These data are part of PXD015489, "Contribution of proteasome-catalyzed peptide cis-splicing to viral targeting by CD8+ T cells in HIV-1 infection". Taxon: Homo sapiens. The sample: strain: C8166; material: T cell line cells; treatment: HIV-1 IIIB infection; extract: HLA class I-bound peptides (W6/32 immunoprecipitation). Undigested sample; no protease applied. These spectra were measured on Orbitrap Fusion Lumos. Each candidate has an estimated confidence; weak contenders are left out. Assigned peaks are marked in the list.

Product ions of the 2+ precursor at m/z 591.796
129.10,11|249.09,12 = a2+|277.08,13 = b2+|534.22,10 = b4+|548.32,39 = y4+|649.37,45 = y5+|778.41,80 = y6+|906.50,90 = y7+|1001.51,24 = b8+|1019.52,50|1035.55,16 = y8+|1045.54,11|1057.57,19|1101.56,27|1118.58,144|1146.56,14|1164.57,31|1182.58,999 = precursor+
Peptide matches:
1. M[Oxidation]EKETPLRY (very strong)
Mods: oxidation on M1
Chemical formula: C51H83N13O17S
Calculated mass: 1181.5751 Da
Share of listed intensity explained: 81%
Backbone bonds with an ion: 6 of 8
Species: Homo sapiens
Neutral mass: 1181.577 Da
Order not fixed by the main ion series: P6-R8